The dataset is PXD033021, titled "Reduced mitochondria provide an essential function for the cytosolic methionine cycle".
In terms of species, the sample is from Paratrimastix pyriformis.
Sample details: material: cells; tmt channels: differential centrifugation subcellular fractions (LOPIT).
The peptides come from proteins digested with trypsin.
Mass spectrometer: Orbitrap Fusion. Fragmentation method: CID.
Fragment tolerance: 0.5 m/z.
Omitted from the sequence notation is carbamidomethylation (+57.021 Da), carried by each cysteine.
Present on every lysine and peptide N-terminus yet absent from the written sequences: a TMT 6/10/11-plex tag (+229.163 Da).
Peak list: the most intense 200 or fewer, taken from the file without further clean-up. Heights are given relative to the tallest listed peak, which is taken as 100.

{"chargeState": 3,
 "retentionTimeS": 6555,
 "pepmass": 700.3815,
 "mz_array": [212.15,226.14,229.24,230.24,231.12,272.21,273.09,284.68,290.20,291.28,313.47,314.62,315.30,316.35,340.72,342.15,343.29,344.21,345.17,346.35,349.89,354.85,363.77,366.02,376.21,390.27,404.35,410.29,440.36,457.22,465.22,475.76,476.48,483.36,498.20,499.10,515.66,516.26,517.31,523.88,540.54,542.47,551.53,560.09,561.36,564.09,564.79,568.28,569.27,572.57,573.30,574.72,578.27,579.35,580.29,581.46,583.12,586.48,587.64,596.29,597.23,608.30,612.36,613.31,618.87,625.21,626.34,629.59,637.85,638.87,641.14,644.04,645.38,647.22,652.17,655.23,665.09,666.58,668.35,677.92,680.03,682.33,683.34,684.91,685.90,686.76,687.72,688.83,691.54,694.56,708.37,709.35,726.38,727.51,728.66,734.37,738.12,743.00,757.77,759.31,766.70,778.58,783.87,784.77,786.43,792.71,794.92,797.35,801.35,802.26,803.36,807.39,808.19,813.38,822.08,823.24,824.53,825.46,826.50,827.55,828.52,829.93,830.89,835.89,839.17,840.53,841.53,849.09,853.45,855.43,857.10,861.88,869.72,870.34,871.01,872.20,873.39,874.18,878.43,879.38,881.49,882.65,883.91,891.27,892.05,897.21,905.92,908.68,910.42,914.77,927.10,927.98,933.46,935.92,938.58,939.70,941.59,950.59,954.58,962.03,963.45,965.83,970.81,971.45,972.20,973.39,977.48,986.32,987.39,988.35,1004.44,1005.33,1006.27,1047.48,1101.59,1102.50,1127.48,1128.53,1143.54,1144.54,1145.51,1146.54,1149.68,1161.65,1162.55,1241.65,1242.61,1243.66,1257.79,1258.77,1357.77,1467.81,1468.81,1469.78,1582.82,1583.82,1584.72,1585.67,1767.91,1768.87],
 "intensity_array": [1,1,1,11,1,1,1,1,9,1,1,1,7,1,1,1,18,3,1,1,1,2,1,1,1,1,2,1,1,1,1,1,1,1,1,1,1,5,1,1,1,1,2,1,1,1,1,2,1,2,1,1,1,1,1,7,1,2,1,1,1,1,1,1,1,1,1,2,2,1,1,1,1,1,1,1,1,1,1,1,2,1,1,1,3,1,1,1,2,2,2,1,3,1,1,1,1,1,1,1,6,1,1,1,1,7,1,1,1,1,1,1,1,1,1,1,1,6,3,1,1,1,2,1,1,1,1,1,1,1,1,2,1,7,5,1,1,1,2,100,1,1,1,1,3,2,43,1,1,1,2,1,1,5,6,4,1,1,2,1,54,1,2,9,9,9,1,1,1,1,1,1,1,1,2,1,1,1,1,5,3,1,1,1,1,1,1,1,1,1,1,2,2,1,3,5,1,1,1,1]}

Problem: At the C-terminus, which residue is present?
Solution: The residue is arginine (R).

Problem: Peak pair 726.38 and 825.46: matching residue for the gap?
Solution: The match is valine (V): gap 99.08, residue mass 99.07.

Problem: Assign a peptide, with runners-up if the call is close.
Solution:
1. LPQGTVLPNMFRPEDR (secure)

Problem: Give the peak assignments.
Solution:
y2: 290.20
a1: 315.30
b1: 343.29
y4: 516.26
y4 13C: 517.31
b3: 568.28
b3 13C: 569.27
y9++: 581.46
y15+++: 586.48
precursor-H2O+++: 694.56
b5-H2O: 708.37
b5-H2O 13C: 709.35
b5: 726.38
b5 13C: 727.51
y13++: 766.70
b12++: 792.71
b6: 825.46
b6 13C: 826.50
y15++: 879.38
b14++: 905.92
b7: 938.58
b7 13C: 939.70
b15++: 963.45
y9-NH3: 1144.54
y9-NH3 13C: 1145.51
b12: 1583.82
b12 13C: 1584.72

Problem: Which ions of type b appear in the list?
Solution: b1, b3, b5, b6, b7, b12, b14 and b15.

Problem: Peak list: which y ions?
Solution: y2, y4, y9, y13 and y15.

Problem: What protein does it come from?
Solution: Transmembrane CLPTM1 family protein (PAPYR_3652, A0ABQ8UM54), residues 71 to 86.